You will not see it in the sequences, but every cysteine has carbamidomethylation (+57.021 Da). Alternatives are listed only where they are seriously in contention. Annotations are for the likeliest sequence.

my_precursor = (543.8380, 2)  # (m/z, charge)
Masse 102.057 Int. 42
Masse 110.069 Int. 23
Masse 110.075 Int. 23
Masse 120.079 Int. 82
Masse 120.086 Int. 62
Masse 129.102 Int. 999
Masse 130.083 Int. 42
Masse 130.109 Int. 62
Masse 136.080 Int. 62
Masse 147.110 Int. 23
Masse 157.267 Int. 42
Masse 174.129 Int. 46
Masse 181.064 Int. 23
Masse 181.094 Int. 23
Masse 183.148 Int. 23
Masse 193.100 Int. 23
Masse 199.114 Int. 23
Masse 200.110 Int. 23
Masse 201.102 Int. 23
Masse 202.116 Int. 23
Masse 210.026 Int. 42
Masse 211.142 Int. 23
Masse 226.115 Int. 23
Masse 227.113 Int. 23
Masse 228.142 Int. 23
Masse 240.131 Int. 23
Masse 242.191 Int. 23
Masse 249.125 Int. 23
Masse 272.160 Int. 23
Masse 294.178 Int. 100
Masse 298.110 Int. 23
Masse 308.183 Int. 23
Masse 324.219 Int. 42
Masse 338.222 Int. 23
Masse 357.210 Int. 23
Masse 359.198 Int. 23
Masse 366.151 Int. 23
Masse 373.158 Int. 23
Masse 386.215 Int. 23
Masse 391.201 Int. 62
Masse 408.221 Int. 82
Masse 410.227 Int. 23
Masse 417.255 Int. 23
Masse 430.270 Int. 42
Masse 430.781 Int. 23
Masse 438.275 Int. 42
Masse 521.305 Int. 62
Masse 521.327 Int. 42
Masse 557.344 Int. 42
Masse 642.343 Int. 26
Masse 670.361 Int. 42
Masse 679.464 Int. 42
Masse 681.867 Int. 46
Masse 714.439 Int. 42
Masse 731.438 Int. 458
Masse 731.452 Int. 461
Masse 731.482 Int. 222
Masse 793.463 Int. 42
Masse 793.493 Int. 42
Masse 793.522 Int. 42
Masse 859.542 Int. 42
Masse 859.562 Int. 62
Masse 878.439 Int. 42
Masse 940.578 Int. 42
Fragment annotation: Imm-F 120.079, y1-H2O 129.102, y1-NH3 130.083, y1-H2O isotope 130.109, y1 147.110, b3 228.142, y2 294.178, b4-H2O 338.222, y3-NH3 391.201, y3 408.221, y7 2+ 430.270, internal-PILN 438.275, y4 521.305, b7 679.464, y6-NH3 714.439, y6 731.452, b8 793.493, y7 859.542, b9 940.578
Interpretation: GGIKPILNFK, probability 99%
PTMs: none
Chemical formula: C52H87N13O12
Precursor error: +1.6 ppm
Intensity explained: 53%
Bonds covered: 6 of 9
Measured neutral mass: 1085.661 Da
Order not fixed by the main ion series: G1-I3, P5-I6

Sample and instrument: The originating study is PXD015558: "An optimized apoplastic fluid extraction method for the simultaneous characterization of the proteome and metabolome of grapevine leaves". Species: Vitis vinifera. Recorded for this sample: material: leaf apoplastic fluid; extract: apoplastic proteins, methanol/ammonium acetate precipitated, in-gel trypsin digest. Proteins were proteolysed with trypsin. The instrument in this experiment was TripleTOF 6600.